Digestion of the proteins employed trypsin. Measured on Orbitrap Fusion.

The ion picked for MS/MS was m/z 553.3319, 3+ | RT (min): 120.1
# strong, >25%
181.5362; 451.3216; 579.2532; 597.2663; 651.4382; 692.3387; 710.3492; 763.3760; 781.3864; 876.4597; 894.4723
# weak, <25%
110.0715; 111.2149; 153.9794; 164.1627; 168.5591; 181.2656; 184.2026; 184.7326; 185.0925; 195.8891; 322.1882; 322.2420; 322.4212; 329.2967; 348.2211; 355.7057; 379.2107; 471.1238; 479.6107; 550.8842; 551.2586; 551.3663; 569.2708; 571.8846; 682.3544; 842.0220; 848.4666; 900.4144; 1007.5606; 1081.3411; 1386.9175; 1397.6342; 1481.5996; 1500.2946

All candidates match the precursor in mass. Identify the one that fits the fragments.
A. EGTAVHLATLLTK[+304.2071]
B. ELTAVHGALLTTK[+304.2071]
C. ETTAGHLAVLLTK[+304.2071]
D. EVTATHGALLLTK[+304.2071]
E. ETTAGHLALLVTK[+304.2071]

Final answer: E, ETTAGHLALLVTK[+304.2071]. The number of matched b and y ions is 1 for A, 1 for B, 4 for C, 1 for D and 7 for E.

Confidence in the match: 99%
Annotated peaks: [(110.0715, "H immonium"), (322.1882, "int HLA"), (379.2107, "int AGHL"), (451.3216, "y1"), (569.2708, "a6"), (579.2532, "b6-H2O"), (597.2663, "b6"), (651.4382, "y3"), (682.3544, "a7"), (692.3387, "b7-H2O"), (710.3492, "b7"), (763.3760, "b8-H2O"), (781.3864, "b8"), (876.4597, "b9-H2O"), (894.4723, "b9"), (1007.5606, "b10")]